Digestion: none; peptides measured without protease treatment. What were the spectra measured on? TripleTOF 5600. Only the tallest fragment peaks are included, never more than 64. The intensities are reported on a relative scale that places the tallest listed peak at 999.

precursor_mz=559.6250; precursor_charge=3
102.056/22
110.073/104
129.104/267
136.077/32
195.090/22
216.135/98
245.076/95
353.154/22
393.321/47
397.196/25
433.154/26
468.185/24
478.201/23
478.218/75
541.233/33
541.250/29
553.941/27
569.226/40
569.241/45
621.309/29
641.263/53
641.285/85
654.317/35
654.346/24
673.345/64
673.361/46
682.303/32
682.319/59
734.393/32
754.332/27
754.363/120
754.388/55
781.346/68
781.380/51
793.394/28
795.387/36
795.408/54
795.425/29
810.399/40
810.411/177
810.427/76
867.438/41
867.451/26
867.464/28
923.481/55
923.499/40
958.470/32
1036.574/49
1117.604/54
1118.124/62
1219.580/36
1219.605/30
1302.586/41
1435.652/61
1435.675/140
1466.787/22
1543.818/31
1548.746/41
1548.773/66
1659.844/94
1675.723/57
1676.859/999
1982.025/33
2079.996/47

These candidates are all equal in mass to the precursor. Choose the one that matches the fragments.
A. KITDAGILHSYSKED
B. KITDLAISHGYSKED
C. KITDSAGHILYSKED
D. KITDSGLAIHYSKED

It is C, KITDSAGHILYSKED.

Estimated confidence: very strong, 99%
Annotation: [(102.056, "immonium E"), (110.073, "immonium H"), (136.077, "immonium Y"), (245.076, "y2-H2O"), (397.196, "b8-NH3++"), (478.218, "y4"), (553.941, "precursor-NH3+++"), (641.285, "y5"), (673.345, "b7"), (754.363, "y6"), (793.394, "b8-NH3"), (810.411, "b8"), (867.451, "y7"), (923.499, "b9"), (1036.574, "b10"), (1219.605, "y11"), (1435.675, "y13"), (1543.818, "b14"), (1548.746, "y14"), (1676.859, "precursor")]